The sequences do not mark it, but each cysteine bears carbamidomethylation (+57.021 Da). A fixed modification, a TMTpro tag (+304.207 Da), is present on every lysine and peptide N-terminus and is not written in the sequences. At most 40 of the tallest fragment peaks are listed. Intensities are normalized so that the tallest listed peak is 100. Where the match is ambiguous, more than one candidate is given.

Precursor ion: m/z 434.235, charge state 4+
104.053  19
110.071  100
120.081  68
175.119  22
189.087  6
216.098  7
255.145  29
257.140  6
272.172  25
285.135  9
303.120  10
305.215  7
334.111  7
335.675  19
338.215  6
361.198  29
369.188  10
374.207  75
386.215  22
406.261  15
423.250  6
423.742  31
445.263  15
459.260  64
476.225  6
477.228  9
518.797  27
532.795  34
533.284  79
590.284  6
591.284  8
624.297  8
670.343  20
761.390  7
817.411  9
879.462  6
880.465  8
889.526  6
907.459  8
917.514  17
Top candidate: RGNDVAFHFNPR
Chance of being right: 99%
Could also be: none
Chemical formula: C71[13C]7H117N23[15N]2O20 | Calculated mass: 1732.9082 Da | Intensity explained: 75% | Protein match: Galectin-3 (Lgals3, P16110) | Precursor neutral mass: 1732.911 Da
Identified fragments:
- imm H, 110.071
- imm F, 120.081
- y1, 175.119
- y2-NH3, 255.145
- int FH-CO, 257.140
- y2, 272.172
- int FH, 285.135
- whole tag, 305.215
- y5 2+, 335.675
- y3-NH3, 369.188
- b4 2+, 374.207
- y3, 386.215
- b5 2+, 423.742
- b6 2+, 459.260
- b7 2+, 532.795
- y4, 533.284
- y5, 670.343
- y6, 817.411
- b6, 917.514

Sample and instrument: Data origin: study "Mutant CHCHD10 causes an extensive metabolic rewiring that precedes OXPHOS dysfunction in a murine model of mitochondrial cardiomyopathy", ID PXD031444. Taxonomy: Mus musculus. Sample details: material: heart. The enzyme used for digestion was trypsin. These are HCD spectra acquired on Orbitrap Fusion Lumos.